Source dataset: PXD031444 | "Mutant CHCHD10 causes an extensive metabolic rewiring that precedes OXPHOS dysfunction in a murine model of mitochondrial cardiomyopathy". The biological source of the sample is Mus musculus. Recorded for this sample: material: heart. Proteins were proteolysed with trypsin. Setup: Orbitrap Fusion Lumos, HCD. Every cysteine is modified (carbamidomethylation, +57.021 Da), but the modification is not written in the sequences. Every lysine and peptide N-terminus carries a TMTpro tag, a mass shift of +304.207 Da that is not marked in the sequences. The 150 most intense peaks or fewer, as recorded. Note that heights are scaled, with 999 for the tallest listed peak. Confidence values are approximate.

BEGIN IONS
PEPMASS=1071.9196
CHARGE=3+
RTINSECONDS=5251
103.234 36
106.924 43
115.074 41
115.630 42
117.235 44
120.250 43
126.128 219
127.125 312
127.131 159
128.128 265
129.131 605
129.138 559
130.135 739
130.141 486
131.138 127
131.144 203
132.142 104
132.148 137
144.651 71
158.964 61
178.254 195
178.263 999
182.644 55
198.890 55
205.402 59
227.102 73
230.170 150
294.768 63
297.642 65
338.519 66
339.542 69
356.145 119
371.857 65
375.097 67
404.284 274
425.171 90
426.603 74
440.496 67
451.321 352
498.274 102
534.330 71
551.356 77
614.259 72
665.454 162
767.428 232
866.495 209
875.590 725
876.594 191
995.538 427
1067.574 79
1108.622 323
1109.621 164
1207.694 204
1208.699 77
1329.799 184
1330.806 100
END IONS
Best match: VFSEVELVSNNM(+15.99)QSPEEVPITLK, 0.90
Theoretical neutral mass: 3212.7136 Da
Explained intensity: 73%
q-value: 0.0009
Species: Mus musculus
Order not fixed by the main ion series: S3-E4, S9-S14, P15-V18, P19-I20, T21-L22
Marked peaks:
mz,ion
126.128,reporter ion
127.125,reporter ion
127.131,reporter ion
128.128,reporter ion
129.131,reporter ion
129.138,reporter ion
130.135,reporter ion
130.141,reporter ion
131.138,reporter ion
131.144,reporter ion
132.142,reporter ion
132.148,reporter ion
227.102,int PE
356.145,int PEE
404.284,b1
451.321,y1
551.356,b2
665.454,y3
767.428,b4
866.495,b5
875.590,y5
876.594,y5 13C
995.538,b6
1108.622,b7
1109.621,b7 13C
1207.694,b8
1208.699,b8 13C
1329.799,y9
1330.806,y9 13C